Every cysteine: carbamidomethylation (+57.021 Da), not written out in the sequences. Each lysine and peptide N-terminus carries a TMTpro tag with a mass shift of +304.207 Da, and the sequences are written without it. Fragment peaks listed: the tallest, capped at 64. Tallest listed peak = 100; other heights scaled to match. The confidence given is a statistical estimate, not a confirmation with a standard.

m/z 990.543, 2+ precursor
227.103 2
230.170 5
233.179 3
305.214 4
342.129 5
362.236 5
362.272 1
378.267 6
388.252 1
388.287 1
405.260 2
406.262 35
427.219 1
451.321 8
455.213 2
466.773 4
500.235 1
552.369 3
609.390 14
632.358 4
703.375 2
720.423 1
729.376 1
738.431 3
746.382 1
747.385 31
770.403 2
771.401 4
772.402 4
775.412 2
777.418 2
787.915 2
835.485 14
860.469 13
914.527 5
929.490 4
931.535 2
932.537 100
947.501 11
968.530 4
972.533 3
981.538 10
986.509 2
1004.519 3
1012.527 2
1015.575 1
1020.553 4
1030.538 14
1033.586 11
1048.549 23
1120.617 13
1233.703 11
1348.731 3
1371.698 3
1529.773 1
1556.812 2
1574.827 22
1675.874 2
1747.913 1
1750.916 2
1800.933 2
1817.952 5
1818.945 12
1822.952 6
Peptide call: TPEDISTPPEGTK (confidence 99%)
Mods: only the fixed ones | Bond coverage: 11 of 12 | Protein: Ankyrin-2 (Ank2, Q8C8R3) | Residues: 3739-3751 | Precursor neutral mass: 1979.071 Da | Order taken from the database: P2-E3
Identified fragments: 227.10 internal-PE, 305.21 tag ion, 342.13 internal-PED, 378.27 a1, 406.26 b1, 451.32 y1, 455.21 internal-PEDI, 466.77 y6²⁺, 552.37 y2, 609.39 y3, 632.36 b3, 720.42 y4-H2O, 729.38 b4-H2O, 738.43 y4, 747.39 b4, 787.92 y12²⁺, 835.49 y5, 860.47 b5, 914.53 y6-H2O, 929.49 b6-H2O, 932.54 y6, 947.50 b6, 981.54 precursor-H2O²⁺, 1015.58 y7-H2O, 1020.55 a7, 1030.54 b7-H2O, 1033.59 y7, 1048.55 b7, 1120.62 y8, 1233.70 y9, 1348.73 y10, 1371.70 b10, 1529.77 b12, 1556.81 y12-H2O, 1574.83 y12

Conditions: The sample was obtained from Mus musculus. For digestion, trypsin was used. Fragmentation method: HCD.